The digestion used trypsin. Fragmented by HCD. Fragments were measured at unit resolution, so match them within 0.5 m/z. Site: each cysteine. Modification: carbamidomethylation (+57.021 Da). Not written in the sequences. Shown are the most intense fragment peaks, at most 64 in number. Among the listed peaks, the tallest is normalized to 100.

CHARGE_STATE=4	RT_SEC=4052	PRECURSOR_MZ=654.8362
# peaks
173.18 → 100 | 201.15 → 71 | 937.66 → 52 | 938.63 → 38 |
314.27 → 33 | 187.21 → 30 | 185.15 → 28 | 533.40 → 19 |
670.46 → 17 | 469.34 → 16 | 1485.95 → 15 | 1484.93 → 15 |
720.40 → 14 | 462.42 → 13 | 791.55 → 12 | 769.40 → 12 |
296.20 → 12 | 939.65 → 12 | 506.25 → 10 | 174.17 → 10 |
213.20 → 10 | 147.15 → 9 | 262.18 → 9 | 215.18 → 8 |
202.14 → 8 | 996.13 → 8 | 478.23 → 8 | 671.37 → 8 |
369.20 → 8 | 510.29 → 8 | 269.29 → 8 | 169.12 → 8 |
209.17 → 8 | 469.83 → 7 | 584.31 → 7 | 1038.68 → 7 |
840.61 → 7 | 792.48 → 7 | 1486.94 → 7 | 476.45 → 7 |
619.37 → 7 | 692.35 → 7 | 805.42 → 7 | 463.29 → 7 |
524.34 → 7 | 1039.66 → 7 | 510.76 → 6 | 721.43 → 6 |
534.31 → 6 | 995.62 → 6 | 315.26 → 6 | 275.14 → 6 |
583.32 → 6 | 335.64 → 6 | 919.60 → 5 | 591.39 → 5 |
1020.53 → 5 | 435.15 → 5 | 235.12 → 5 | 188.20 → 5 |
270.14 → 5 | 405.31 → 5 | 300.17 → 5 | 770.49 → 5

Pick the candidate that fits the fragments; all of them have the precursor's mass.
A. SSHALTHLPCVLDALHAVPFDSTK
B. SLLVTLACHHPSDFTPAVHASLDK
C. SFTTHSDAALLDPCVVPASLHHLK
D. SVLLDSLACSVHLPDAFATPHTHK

(B)

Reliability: 99%
Peak identities:
m/z 147.15: y1
m/z 262.18: y2
m/z 462.42: y4
m/z 533.40: y5
m/z 670.46: y6
m/z 769.40: y7
m/z 937.66: y9
m/z 469.34: y9 2+
m/z 1038.68: y10
m/z 1484.93: y14
m/z 201.15: b2
m/z 314.27: b3
m/z 478.23: b13 3+
m/z 919.60: y9-H2O
m/z 1020.53: y10-H2O
m/z 296.20: b3-H2O
m/z 173.18: a2
m/z 534.31: y5 isotope
m/z 671.37: y6 isotope
m/z 770.49: y7 isotope
m/z 938.63: y9 isotope
m/z 1485.95: y14 isotope